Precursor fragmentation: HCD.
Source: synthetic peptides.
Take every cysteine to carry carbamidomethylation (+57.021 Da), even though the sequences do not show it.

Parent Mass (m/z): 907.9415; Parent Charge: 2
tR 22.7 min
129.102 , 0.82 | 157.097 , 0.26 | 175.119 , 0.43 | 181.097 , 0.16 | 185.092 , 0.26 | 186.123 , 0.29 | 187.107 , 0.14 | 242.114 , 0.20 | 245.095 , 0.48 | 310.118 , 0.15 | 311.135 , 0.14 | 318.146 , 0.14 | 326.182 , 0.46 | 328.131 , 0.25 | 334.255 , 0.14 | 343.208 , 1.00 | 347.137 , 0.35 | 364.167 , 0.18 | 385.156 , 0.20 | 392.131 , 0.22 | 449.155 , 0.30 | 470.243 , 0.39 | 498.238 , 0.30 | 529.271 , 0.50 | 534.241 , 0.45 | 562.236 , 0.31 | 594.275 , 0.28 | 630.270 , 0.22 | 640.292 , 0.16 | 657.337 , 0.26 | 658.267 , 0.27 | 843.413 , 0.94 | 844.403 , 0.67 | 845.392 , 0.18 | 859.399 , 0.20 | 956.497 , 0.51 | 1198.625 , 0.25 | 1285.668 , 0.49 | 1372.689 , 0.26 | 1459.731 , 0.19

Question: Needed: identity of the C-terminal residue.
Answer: R, that is, arginine.

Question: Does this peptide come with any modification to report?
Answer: Nope.

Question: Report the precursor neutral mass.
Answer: 1813.868 Da. Working: subtract the proton mass 1.00728 from the m/z, then multiply by 2.

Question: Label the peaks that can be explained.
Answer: 157.097 a2+, 175.119 y1+, 185.092 b2+, 186.123 GK internal, 242.114 b3+, 326.182 y3-NH3+, 343.208 y3+, 529.271 y5+, 657.337 y6+, 843.413 y7+, 859.399 b10+, 956.497 y8+, 1198.625 y11+, 1285.668 y12+, 1372.689 y13+, 1459.731 y14+

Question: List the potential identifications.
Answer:
1. PSGNSSSGGKIWQGEPAR 99%

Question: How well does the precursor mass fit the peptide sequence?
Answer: The theoretical value, m/z 907.9426, yields a relative error of -1.3 ppm.

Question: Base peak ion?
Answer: m/z 343.208 = y3+; the last 3 residues (PAR), charge 1+.